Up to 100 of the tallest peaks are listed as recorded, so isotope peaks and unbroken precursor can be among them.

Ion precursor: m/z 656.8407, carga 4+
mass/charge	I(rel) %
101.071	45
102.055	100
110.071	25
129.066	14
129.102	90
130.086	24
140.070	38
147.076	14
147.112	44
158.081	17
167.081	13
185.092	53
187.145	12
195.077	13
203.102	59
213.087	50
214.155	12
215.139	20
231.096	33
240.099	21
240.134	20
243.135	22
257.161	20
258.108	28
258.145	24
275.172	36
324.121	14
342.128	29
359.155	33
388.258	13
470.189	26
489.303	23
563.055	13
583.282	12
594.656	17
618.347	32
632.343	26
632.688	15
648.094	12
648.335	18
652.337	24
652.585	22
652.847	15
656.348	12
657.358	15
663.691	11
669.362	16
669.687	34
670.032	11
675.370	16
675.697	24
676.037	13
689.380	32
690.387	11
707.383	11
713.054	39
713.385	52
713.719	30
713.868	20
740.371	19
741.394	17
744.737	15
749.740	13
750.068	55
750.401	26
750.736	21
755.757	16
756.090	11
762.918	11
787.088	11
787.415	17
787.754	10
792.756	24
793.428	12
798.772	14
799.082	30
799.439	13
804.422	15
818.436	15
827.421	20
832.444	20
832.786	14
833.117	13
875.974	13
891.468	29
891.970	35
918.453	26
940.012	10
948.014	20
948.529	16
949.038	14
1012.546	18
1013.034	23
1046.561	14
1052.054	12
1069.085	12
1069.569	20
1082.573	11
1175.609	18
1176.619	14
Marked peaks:
| m/z | ion |
|---|---|
| 101.071 | Q immonium |
| 102.055 | a(1)+ |
| 110.071 | H immonium |
| 129.102 | y(1)-H2O+ |
| 130.086 | y(1)-NH3+ |
| 147.112 | y(1)+ |
| 187.145 | int(TL-CO) |
| 203.102 | a(2)+ |
| 213.087 | b(2)-H2O+ |
| 215.139 | int(TL) |
| 231.096 | b(2)+ |
| 240.099 | int(EQ-H2O) |
| 243.135 | int(LE) |
| 257.161 | y(2)-H2O+ |
| 258.108 | int(EQ) |
| 258.145 | y(2)-NH3+ |
| 275.172 | y(2)+ |
| 342.128 | b(3)-H2O+ |
| 359.155 | int(TEQ) |
| 388.258 | y(3)+ |
| 470.189 | b(4)-H2O+ |
| 489.303 | y(4)+ |
| 583.282 | b(5)-H2O+ |
| 594.656 | y(15)+++ |
| 618.347 | y(5)+ |
| 632.343 | y(16)+++ |
| 652.337 | parent-H2O++++ |
| 652.585 | parent-NH3++++ |
| 675.370 | y(17)+++ |
| 689.380 | y(6)+ |
| 690.387 | y(6)+ iso1 |
| 713.054 | y(18)+++ |
| 713.385 | y(18)+++ iso1 |
| 713.719 | y(18)+++ iso2 |
| 755.757 | y(19)+++ |
| 756.090 | y(19)+++ iso1 |
| 762.918 | y(13)++ |
| 798.772 | y(20)+++ |
| 804.422 | y(7)+ |
| 818.436 | y(14)-H2O++ |
| 827.421 | y(14)++ |
| 832.444 | y(21)+++ |
| 891.468 | y(15)++ |
| 891.970 | y(15)++ iso1 |
| 918.453 | y(8)+ |
| 948.014 | y(16)++ |
| 1012.546 | y(17)++ |
| 1046.561 | y(9)+ |
| 1069.085 | y(18)++ |
| 1175.609 | y(10)+ |
| 1176.619 | y(10)+ iso1 |
Matches:
#1 ETEQLEIKEVHIEKNDAETLQK (0.99)
Elemental formula: C112H186N30O42
Calculated monoisotopic mass: 2623.3341 Da
Backbone bonds with an ion: 19 of 21
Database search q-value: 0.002
From protein: Condensin complex subunit 3 (NCAPG, Q9BPX3)
Protein positions: 538-559
Protein's organism: Homo sapiens
Precursor neutral mass: 2623.334 Da
Residues whose order the peaks leave open: V10-I12

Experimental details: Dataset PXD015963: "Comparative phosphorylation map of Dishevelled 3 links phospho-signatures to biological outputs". The origin of the sample is Homo sapiens. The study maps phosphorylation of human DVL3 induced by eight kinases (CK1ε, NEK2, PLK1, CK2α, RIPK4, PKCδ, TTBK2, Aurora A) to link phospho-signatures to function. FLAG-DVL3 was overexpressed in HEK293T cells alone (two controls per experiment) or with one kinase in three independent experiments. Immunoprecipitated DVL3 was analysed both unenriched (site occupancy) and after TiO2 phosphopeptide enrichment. Sample details: strain: HEK293T; material: cells, anti-FLAG immunoprecipitate (DVL3 gel band); genotype: FLAG-DVL3 overexpression; treatment: CK1ε co-expression; extract: TiO2 phosphopeptide enrichment. The proteins had been digested by trypsin. Acquired on LTQ Orbitrap Elite with HCD.